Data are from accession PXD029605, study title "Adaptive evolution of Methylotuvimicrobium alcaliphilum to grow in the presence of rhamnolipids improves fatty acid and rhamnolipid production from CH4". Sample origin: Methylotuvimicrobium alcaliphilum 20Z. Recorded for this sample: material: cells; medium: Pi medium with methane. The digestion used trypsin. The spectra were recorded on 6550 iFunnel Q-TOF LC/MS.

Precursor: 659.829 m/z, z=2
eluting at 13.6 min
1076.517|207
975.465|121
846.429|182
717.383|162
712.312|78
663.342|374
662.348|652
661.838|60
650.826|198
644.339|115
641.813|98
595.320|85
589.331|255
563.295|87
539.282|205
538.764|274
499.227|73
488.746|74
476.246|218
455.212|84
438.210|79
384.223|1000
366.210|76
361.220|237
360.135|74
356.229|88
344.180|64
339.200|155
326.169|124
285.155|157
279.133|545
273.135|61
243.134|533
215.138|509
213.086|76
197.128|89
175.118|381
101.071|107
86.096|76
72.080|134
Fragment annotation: 175.118 (y1), 361.220 (y3), 476.246 (y4), 589.331 (y5), 717.383 (y6), 846.429 (y7), 975.465 (y8), 1076.517 (y9), 538.764 (y9(2+)), 243.134 (b2), 344.180 (b3), 326.169 (b3-18), 455.212 (b4-18), 712.312 (b6-18), 215.138 (a2), 650.826 (precursor-18(2+)), 72.080 (immonium V), 86.096 (immonium L/I), 101.071 (immonium Q)
Peptide call: ELTEEQLDSVR
Probability: 0.90
Modifications: none | Elemental formula: C54H91N15O23 | Calculated mass: 1317.6412 Da | Cleavages seen: 8 of 10 | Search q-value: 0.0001 | From protein: Small ribosomal subunit protein uS13 (rpsM, G4STJ7) | Position in protein: 47-57